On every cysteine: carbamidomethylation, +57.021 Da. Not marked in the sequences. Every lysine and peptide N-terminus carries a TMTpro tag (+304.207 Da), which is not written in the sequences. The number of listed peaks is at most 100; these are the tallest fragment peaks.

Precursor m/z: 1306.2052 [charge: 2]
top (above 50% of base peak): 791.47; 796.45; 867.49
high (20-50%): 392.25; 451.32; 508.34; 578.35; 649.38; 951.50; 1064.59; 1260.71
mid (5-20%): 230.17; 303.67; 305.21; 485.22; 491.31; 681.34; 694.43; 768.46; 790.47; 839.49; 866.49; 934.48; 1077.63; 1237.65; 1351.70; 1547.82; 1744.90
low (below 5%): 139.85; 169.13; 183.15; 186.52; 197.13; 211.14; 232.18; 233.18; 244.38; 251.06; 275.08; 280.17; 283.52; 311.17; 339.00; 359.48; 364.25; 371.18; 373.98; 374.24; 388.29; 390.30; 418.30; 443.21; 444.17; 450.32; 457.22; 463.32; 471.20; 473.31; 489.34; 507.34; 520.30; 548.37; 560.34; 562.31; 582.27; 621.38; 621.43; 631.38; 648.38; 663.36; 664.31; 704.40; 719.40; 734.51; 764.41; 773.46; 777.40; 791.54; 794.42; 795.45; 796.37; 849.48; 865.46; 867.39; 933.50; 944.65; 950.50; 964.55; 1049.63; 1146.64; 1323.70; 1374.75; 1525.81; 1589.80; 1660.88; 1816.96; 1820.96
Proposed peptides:
- SVSAFAPICNPVLCPWGK, very high
Theoretical neutral mass: 2610.3948 Da | Matched intensity: 79% | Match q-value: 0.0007 | From protein: S-formylglutathione hydrolase (ESD, P10768) | Position in protein: 168-185 | Protein's organism: Homo sapiens | Residues whose order the peaks leave open: P11-V12
Annotation: 791.47 (y4), 867.49 (b6), 796.45 (b5), 508.34 (y2), 951.50 (y5), 649.38 (b4), 451.32 (y1), 392.25 (b1), 1260.71 (y8), 1064.59 (y6), 578.35 (b3), 491.31 (b2), 768.46 (a5), 1351.70 (b10), 305.21 (cleaved tag), 1077.63 (b8), 485.22 (int(PICN)), 694.43 (y3), 839.49 (a6), 1547.82 (b12), 681.34 (int(PICNPV)), 1237.65 (b9), 934.48 (y5-17), 371.18 (int(PIC)), 964.55 (b7), 463.32 (a2), 473.31 (b2-18), 183.15 (int(PI-28)), 211.14 (int(PI)), 1049.63 (a8), 582.27 (int(PICNP)), 169.13 (int(PV-28)), 1374.75 (y9), 471.20 (int(CNPV)), 1323.70 (a10), 364.25 (a1), 275.08 (int(CN)), 773.46 (y4-18), 311.17 (int(NPV)), 849.48 (b6-18), 560.34 (b3-18), 197.13 (int(PV)), 1146.64 (y7-17), 444.17 (int(CPW)), 631.38 (b4-18)

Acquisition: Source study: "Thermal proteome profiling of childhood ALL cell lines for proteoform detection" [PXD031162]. In terms of species, the sample is from Homo sapiens. Experimental condition: material: cells; health: childhood B cell precursor acute lymphoblastic leukemia; extract: soluble protein after heat treatment; fraction: 56. Proteolytic enzyme: trypsin. Acquisition details: instrument Q Exactive HF, fragmentation HCD.